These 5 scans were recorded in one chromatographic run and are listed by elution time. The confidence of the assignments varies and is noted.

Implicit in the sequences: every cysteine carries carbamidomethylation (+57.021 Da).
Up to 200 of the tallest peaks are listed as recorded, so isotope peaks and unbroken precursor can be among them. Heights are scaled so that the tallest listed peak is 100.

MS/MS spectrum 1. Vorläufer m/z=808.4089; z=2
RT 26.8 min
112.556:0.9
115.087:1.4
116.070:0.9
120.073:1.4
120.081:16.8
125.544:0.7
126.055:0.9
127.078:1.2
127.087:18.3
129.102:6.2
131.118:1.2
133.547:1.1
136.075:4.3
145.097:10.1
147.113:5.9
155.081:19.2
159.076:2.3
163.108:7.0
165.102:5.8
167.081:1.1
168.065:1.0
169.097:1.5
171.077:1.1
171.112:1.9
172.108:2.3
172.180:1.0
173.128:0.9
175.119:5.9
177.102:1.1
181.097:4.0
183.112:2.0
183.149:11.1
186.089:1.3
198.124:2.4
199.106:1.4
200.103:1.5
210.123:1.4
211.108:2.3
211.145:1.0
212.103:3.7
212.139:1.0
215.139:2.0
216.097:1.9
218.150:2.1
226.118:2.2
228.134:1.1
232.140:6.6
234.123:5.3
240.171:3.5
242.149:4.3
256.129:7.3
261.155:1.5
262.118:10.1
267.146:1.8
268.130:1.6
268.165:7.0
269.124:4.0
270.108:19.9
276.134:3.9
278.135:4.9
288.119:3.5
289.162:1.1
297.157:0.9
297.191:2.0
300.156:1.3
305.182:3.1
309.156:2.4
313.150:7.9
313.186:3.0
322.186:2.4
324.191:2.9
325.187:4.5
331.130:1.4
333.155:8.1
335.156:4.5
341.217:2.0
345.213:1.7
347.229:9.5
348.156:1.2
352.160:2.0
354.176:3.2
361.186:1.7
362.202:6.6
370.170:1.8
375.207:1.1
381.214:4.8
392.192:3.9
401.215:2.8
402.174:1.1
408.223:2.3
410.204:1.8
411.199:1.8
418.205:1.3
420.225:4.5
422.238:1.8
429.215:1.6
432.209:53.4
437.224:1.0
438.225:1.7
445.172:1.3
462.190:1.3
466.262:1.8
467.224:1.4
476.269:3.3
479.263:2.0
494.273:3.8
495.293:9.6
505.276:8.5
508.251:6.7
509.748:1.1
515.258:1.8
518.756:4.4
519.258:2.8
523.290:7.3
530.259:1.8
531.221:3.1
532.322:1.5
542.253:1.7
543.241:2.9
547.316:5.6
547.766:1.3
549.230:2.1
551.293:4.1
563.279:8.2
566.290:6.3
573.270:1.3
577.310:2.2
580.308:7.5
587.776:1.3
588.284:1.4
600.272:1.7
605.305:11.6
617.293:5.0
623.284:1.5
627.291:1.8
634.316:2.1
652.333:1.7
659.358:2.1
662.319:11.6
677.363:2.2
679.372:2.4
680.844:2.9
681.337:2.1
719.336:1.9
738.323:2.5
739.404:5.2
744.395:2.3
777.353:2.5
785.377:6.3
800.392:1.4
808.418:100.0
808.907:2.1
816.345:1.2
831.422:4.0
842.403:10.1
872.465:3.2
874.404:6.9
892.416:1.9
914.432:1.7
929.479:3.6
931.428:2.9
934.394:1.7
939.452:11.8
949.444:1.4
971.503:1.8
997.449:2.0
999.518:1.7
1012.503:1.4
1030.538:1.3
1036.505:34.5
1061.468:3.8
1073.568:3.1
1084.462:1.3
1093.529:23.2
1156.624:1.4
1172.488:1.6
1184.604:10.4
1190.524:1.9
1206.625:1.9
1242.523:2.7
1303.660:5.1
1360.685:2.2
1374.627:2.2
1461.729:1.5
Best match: unassigned

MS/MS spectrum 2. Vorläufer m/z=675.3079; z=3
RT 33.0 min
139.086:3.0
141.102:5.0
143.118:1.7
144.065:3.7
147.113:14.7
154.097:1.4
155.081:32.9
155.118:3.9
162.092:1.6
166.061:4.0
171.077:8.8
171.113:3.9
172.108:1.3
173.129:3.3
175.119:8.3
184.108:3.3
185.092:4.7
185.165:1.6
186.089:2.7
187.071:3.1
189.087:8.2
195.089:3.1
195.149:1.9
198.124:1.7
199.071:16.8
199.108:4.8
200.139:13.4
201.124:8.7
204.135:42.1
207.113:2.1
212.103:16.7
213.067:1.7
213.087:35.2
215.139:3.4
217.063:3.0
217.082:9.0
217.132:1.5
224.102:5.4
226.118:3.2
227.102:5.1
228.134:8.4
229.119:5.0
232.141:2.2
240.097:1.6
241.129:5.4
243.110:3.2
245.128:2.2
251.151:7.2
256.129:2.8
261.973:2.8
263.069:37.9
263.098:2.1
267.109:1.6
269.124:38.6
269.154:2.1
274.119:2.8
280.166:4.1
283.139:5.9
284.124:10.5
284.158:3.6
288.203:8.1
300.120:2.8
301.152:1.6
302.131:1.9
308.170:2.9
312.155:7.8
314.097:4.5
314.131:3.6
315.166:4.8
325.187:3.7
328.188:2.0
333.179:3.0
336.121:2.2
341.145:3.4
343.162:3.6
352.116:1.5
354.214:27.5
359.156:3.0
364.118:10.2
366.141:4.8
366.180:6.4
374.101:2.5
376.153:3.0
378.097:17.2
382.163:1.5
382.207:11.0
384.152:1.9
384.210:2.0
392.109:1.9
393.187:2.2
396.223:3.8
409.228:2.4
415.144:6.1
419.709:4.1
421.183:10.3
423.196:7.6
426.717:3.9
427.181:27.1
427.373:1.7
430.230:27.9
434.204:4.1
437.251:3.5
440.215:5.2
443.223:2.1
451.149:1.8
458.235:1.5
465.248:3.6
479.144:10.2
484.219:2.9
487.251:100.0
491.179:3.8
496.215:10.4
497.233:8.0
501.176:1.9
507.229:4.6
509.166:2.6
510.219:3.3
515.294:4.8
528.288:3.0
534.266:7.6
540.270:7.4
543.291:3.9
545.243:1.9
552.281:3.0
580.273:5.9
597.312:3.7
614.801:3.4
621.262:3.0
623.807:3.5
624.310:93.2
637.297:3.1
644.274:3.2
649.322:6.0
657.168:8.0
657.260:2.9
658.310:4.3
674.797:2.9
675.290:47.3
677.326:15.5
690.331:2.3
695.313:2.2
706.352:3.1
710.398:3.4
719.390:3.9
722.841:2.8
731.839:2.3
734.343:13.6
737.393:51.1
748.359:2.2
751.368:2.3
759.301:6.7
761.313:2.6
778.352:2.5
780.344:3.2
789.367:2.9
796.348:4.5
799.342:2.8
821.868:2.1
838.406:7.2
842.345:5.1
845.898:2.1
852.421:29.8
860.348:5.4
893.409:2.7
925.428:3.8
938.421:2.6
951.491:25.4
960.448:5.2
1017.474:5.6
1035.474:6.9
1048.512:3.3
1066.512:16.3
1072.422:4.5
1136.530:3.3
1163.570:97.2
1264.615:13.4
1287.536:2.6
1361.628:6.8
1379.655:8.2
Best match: GPNLDM[Oxidation]DTPDVDIHGPEGK selected as M+1
Conf.: high, 99%
Explained intensity: 72%; Bonds covered: 17 of 18
Assigned peaks:
  147.11 y1
  155.08 b2
  171.11 int TP-CO
  184.11 int PN-CO
  185.09 int PD-CO
  187.07 int EG
  189.09 int DT-CO
  195.09 int HG
  199.07 int DT-H2O
  199.11 int TP
  200.14 int NL-CO
  201.12 int LD-CO
  204.14 y2
  212.10 int PN
  213.09 int PD
  217.08 int DT
  227.10 int PE
  228.13 int NL
  229.12 int LD
  241.13 a3
  251.15 int IH
  263.07 int DM[Oxidation]
  269.12 b3
  284.12 int GPE
  308.17 int IHG
  312.16 int PDV
  315.17 y3-H2O
  325.19 int PNL
  328.19 int VDI
  333.18 y3
  341.15 int GPEG
  343.16 int NLD
  354.21 a4
  364.12 int M[Oxidation]DT
  366.18 int DIH
  376.15 int LDM[Oxidation]
  378.10 int DM[Oxidation]D
  382.21 b4
  421.18 int HGPE
  423.20 int DIHG
  426.72 y8^2+
  427.18 int PDVD
  430.23 y4
  440.22 int PNLD
  465.25 int VDIH
  479.14 int DM[Oxidation]DT
  487.25 y5
  491.18 int LDM[Oxidation]D
  497.23 b5
  540.27 int PDVDI
  580.27 b6-CH4SO
  623.81 y12-H2O^2+
  624.31 y6
  644.27 b6
  677.33 int PDVDIH
  690.33 y13^2+
  719.39 y7-H2O
  737.39 y7
  759.30 b7
  796.35 b8-CH4SO
  842.35 b8-H2O
  852.42 y8
  860.35 b8
  951.49 y9
  1048.51 y10-H2O
  1066.51 y10
  1072.42 b10
  1163.57 y11
  1264.62 y12
  1361.63 y13-H2O
  1379.66 y13

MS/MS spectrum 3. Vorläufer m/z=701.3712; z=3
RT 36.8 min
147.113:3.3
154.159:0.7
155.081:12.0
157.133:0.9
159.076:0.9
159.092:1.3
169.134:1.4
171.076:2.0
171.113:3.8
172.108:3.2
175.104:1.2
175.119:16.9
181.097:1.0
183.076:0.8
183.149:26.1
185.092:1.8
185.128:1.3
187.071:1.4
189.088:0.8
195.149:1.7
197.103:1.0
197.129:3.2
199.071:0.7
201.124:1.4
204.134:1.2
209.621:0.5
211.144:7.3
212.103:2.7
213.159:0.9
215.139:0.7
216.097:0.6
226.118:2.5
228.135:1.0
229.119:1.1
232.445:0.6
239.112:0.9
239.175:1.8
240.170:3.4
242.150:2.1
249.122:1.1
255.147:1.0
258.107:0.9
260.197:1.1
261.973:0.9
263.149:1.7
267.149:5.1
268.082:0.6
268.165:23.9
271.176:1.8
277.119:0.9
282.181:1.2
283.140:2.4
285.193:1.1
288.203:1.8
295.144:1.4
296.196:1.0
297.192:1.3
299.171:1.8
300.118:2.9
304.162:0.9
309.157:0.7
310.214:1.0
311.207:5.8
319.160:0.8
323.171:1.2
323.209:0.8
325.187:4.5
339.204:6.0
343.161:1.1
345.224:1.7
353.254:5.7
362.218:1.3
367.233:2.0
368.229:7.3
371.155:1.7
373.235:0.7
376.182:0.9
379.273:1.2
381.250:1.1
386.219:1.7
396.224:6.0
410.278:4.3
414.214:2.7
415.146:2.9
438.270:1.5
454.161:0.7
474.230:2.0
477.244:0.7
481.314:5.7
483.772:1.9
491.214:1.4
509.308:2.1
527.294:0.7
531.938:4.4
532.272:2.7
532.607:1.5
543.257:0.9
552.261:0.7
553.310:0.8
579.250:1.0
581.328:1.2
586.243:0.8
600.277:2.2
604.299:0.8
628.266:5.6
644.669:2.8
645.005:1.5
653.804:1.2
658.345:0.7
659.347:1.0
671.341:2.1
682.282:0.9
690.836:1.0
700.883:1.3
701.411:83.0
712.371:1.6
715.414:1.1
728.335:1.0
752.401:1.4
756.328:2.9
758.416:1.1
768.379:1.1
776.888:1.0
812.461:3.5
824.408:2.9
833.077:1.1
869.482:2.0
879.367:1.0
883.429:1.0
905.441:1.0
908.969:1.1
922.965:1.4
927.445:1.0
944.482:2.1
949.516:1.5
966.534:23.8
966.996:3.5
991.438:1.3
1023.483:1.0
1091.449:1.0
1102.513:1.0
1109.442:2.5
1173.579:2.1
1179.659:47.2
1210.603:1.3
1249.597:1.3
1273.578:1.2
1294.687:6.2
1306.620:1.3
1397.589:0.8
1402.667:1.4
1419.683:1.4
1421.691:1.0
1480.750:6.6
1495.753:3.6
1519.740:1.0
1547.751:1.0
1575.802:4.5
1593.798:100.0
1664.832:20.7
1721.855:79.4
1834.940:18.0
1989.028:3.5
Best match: LGPLGAP[Oxidation]GEDGRPGPP[Oxidation]GSIGIR
Conf.: medium, 75%
Assigned peaks:
  155.08 int GP
  159.08 int GE-CO
  171.08 int P[Oxidation]G
  171.11 b2
  175.12 y1
  183.15 int PL-CO
  185.09 int AP[Oxidation]
  187.07 int GE
  201.12 int SI
  211.14 int PL
  240.17 a3
  242.15 int LGA
  258.11 int P[Oxidation]GS
  268.17 b3
  271.18 y2-NH3
  288.20 y2
  300.12 int P[Oxidation]GE
  325.19 int GPLG
  339.20 int PLGA
  345.22 y3
  353.25 a4
  371.16 int AP[Oxidation]GE
  381.25 b4
  410.28 a5
  415.15 int P[Oxidation]GED
  438.27 b5
  481.31 a6
  483.77 y10^2+
  509.31 b6
  553.31 y11-NH3^2+
  581.33 y12-H2O^2+
  628.27 int P[Oxidation]GEDGR
  644.67 y20^3+
  645.01 y20^3+ isotope
  712.37 y14^2+
  715.41 y7
  812.46 y8
  824.41 y17-NH3^2+
  869.48 y9
  905.44 b10-H2O
  908.97 y19-H2O^2+
  949.52 y10-NH3
  966.53 y10
  1179.66 y12
  1294.69 y13
  1480.75 y15
  1593.80 y16
  1664.83 y17
  1721.86 y18
  1834.94 y19
  1989.03 y21

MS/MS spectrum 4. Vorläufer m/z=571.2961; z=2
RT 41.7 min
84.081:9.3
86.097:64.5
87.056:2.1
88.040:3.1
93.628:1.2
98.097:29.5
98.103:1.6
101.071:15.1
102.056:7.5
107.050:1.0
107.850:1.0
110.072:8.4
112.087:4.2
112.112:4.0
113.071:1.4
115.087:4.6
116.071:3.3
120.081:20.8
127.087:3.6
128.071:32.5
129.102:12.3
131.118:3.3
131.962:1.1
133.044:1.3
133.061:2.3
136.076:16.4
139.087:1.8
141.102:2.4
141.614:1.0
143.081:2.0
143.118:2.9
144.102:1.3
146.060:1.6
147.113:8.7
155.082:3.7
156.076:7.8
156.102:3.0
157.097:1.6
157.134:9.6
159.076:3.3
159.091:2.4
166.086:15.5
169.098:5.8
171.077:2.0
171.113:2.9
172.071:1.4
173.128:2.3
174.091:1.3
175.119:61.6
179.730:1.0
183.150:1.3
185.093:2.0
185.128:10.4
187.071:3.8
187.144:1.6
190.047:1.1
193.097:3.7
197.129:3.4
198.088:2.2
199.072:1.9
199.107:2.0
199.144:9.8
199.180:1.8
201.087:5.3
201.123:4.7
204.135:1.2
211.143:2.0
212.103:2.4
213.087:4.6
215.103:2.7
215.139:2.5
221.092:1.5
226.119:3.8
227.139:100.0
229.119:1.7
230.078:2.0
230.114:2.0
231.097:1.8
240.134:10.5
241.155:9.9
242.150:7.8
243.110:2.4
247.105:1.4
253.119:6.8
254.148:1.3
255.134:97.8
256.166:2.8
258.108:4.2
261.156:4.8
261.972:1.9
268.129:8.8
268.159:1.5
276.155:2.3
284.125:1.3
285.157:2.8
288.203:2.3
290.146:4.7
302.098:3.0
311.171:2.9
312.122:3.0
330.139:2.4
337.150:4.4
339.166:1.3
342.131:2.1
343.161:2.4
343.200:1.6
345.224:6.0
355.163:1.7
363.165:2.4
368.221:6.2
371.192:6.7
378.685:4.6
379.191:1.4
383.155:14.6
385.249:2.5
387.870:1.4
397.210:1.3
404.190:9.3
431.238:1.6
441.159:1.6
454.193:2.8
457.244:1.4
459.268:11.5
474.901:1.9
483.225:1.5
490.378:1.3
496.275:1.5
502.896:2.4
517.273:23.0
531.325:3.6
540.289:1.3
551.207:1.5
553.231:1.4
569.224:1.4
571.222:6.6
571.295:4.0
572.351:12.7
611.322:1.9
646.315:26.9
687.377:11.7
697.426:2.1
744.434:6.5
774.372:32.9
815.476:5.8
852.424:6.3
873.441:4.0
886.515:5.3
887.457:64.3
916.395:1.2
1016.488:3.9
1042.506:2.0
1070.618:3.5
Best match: [Delta:H(2)C(2)]-VELQELNDR
Conf.: medium, 80%
Assigned peaks:
  86.10 Imm-L/I
  87.06 Imm-N
  88.04 Imm-D
  98.10 a1
  101.07 Imm-Q
  102.06 Imm-E
  112.09 Imm-R-NH3
  175.12 y1
  227.14 a2
  230.08 int ND
  230.11 int QE-CO
  242.15 int LQ
  255.13 b2
  258.11 int QE
  290.15 y2
  343.16 int LND
  368.22 b3
  371.19 int ELQ
  378.69 y6-H2O^2+
  404.19 y3
  496.28 b4
  517.27 y4
  571.30 p^2+
  646.32 y5
  774.37 y6
  887.46 y7

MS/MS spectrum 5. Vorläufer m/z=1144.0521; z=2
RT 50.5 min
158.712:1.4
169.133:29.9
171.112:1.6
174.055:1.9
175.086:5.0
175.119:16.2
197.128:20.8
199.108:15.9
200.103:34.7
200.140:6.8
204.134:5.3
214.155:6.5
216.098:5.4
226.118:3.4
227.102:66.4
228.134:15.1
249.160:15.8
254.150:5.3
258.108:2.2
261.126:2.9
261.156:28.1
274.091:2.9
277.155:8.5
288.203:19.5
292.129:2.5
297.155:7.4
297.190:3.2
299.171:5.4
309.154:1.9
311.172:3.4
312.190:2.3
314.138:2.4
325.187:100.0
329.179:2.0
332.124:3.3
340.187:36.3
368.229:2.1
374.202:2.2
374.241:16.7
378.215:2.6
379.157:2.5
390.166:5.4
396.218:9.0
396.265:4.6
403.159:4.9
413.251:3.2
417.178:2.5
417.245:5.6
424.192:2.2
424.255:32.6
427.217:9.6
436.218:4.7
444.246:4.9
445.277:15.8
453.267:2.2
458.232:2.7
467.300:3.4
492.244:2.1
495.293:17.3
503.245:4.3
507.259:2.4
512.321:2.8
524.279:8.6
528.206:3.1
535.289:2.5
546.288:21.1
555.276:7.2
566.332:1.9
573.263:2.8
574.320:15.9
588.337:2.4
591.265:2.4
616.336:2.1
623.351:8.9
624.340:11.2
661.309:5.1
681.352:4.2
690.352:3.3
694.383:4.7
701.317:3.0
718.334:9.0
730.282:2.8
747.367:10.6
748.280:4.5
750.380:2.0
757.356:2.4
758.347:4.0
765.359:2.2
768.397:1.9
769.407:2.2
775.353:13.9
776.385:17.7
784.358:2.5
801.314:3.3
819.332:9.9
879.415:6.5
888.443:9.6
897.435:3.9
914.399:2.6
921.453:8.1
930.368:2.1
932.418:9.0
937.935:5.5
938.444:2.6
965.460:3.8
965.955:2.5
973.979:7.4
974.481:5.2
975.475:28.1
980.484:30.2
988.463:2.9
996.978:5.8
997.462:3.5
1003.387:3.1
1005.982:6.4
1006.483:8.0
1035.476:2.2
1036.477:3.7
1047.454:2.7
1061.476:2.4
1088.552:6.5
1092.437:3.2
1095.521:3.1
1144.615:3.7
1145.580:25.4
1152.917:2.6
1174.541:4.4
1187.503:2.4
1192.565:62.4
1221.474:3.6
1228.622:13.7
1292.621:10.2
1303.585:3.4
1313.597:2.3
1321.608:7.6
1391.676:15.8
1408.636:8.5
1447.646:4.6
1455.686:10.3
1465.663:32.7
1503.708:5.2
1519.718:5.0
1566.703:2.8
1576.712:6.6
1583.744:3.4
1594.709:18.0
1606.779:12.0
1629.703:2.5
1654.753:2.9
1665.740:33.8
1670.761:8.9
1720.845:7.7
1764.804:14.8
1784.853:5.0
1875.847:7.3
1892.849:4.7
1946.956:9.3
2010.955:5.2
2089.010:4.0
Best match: LYPELSQYM[Oxidation]GLSLNDEEIR selected as M+1
Conf.: high, 99%
Explained intensity: 18%; Bonds covered: 16 of 18
Assigned peaks:
  175.12 y1
  249.16 a2
  277.16 b2
  288.20 y2
  374.20 b3
  417.25 y3
  503.25 b4
  546.29 y4
  588.34 a5
  616.34 b5
  661.31 y5
  757.36 y6-H2O
  758.35 y6-NH3
  775.35 y6
  888.44 y7
  975.48 y8
  996.98 y17-NH3^2+
  1088.55 y9
  1228.62 y11-CH4SO
  1292.62 y11
  1391.68 y12-CH4SO
  1455.69 y12
  1566.70 y13-NH3
  1583.74 y13
  1606.78 y14-CH4SO
  1670.76 y14

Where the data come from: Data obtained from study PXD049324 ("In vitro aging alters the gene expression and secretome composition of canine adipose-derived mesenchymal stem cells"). Sampled organism(s): Canis lupus familiaris. Conditions of this sample: strain: adipose-derived mesenchymal stem cells; material: secretome (conditioned culture medium); health: healthy donor; medium: serum-free DMEM low glucose, 48 h; extract: TCA/deoxycholate protein precipitation, trypsin digest. Peptides were generated by digestion with trypsin. Instrument for these spectra: Q Exactive Plus.